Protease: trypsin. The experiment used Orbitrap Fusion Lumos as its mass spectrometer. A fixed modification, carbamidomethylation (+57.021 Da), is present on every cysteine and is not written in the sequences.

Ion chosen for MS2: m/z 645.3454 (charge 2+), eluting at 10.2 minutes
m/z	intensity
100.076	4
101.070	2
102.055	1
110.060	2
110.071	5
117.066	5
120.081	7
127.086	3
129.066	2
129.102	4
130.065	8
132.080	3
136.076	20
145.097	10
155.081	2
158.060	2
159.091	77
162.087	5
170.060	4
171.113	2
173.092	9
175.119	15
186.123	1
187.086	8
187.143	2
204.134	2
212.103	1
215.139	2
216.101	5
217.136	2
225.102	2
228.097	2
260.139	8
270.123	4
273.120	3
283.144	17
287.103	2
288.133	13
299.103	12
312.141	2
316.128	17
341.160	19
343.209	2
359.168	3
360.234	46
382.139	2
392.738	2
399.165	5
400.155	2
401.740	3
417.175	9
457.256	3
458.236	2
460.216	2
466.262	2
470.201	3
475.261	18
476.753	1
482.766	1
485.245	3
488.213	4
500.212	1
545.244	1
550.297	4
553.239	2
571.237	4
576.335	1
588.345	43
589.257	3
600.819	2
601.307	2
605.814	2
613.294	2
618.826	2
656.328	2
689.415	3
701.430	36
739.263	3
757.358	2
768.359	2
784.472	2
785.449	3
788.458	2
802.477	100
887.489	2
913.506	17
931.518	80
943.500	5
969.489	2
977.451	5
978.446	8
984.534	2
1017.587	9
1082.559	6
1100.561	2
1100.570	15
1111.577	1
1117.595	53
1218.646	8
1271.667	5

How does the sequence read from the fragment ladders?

A neutral mass of 1288.676 Da follows from the precursor at m/z 645.3454 with charge 2+.

y series from the C-terminal end, starting value H2O + H+ (19.018):
y1 175.119: +156.101 = R
y3 360.234: +185.115 = a gap consistent with G + K
y4 475.261: +115.027 = D
y5 588.345: +113.084 = L/I
y6 701.430: +113.085 = L/I
y7 802.477: +101.047 = T
y8 931.518: +129.041 = E
y9 1117.595: +186.077 = W
y10 1218.646: +101.051 = T
Spacing between the final y ion and MH+: 71.04 = A

b ions, from the N-terminus, starting at a proton (1.007):
b2 173.092: +172.085 = a gap consistent with A + T
b3 359.168: +186.076 = W
b4 488.213: +129.045 = E
b5 589.257: +101.044 = T

The steps fix ATWETLLD[185.115]R, where a mass stands for residues that they leave open. L stands for leucine or isoleucine, which have the same mass.

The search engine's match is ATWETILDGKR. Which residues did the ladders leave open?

- GK: calculated 185.116, observed 185.115
Total: 1288.678 Da calculated, 1288.676 Da from the precursor.

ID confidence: near certain
Peak identities: 175.119 is y1; 360.234 is y3; 475.261 is y4; 588.345 is y5; 701.430 is y6; 802.477 is y7; 401.740 is y7 2+; 931.518 is y8; 466.262 is y8 2+; 1117.595 is y9; 1218.646 is y10; 173.092 is b2; 359.168 is b3; 488.213 is b4; 589.257 is b5; 343.209 is y3-NH3; 458.236 is y4-NH3; 784.472 is y7-H2O; 785.449 is y7-NH3; 392.738 is y7-H2O 2+; 913.506 is y8-H2O; 1100.570 is y9-NH3; 550.297 is y9-H2O 2+; 600.819 is y10-H2O 2+; 601.307 is y10-NH3 2+; 155.081 is b2-H2O; 341.160 is b3-H2O; 470.201 is b4-H2O; 145.097 is a2; 460.216 is a4; 186.123 is internal GK; 187.143 is internal TI-CO; 215.139 is internal TI; 260.139 is internal TW-CO; 270.123 is internal TW-H2O; 288.133 is internal TW; 316.128 is internal WE; 399.165 is internal TWE-H2O; 417.175 is internal TWE; 102.055 is E immonium; 159.091 is W immonium